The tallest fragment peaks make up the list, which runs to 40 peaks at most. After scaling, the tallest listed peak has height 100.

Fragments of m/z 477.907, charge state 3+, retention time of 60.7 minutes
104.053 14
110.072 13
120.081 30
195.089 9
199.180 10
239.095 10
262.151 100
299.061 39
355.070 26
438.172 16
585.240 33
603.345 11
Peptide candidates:
- HGENFMILLDSR | good
Mods: none
Monoisotopic mass: 1430.6976 Da
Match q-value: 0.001
Protein: Small ribosomal subunit protein uS4 (rpsD, P21466)
Observed mass: 1430.699 Da
Order taken from the database: H1-G2, E3-N4, M6-I7, L8-D10, S11-R12
Peak identities:
y2	262.151
y5	603.345
b2	195.089
b4	438.172
b5	585.240
immonium M	104.053
immonium H	110.072
immonium F	120.081

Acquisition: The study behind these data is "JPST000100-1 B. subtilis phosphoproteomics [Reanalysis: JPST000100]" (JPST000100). Organism: Bacillus subtilis. Experimental condition: extract: phosphopeptide enrichment. Protein digestion was performed with trypsin. These spectra were measured on TripleTOF 5600.